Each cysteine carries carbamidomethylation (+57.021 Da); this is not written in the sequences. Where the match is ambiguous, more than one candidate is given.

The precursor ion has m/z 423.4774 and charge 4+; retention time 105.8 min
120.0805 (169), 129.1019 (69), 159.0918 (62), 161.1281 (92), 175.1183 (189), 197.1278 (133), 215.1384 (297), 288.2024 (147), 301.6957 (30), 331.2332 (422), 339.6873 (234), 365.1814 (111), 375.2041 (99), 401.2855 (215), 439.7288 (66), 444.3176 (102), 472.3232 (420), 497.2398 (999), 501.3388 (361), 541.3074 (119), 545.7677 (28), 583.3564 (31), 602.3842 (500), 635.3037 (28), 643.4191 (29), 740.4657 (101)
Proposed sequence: RVDAVHAEDPEALIR (almost certain)
PTMs: none
Chemical formula: C72H119N23O24
Backbone bonds with an ion: 10 of 14
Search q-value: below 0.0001
Protein match: Uncharacterized protein (PP_3699, Q88GM2)
Position in protein: 542-556
Order not shown by the fragments: R1-V5
Explained peaks:
- 497.2398: b9++
- 472.3232: y4+
- 339.6873: b6++
- 401.2855: y3+
- 175.1183: y1+
- 120.0805: b2-NH3++
- 288.2024: y2+
- 541.3074: b5+
- 375.2041: b7++
- 439.7288: b8++
- 583.3564: y5-H2O+
- 545.7677: b10++

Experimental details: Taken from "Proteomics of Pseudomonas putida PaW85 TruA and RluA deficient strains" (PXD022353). This one is from Pseudomonas putida KT2440. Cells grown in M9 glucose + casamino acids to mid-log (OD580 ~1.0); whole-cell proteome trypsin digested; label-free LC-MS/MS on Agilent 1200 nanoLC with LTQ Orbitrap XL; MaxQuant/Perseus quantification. The sample: strain: PaW85 (KT2440 isogenic); material: whole cells; genotype: truA deletion; medium: M9 glucose + casamino acids; time: mid-log phase. Proteolytic enzyme: trypsin. The peptides were measured on LTQ Orbitrap XL.